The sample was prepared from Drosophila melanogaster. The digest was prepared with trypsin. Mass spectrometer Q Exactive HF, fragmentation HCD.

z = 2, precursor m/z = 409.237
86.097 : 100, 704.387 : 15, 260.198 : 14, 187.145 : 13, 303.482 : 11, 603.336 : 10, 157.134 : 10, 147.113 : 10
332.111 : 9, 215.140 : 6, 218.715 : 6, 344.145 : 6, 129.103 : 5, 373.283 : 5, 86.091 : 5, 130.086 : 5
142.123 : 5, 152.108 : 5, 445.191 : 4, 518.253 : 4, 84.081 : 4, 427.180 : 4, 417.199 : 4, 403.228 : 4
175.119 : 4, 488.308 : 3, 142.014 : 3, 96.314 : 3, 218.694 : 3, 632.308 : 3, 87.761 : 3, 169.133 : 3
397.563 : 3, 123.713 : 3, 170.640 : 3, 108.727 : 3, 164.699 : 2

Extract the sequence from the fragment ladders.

Neutral mass 816.459 Da (precursor m/z 409.237, 2+).

y series, C-terminal residue first, counted from water plus a proton (19.018):
y1 147.113: +128.095 = K
y2 260.198: +113.085 = L/I
y3 373.283: +113.085 = L/I
y4 488.308: +115.025 = D
y5 603.336: +115.028 = D
y6 704.387: +101.051 = T
Whole peptide (MH+) minus the last y ion: 113.08 = L/I

b series, N-terminal residue first, counted from a proton (1.007):
b2 215.140: +214.133 = a mass that would fit L/I + T
b4 445.191: +230.051 = perhaps D + D
Difference between MH+ less water and the last b ion: 354.27 = a gap, left open

The match is the peptide LTDDILK. Its calculated mass is 816.459 Da. These steps cannot tell L from I.

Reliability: 98%
Fragment annotation: 84.081 = Imm-K-NH3, 86.097 = Imm-L/I, 129.103 = y1-H2O, 130.086 = y1-NH3, 147.113 = y1, 187.145 = a2, 215.140 = b2, 260.198 = y2, 332.111 = internal TDD, 344.145 = internal DDI, 373.283 = y3, 417.199 = a4, 427.180 = b4-H2O, 445.191 = b4, 488.308 = y4, 603.336 = y5, 704.387 = y6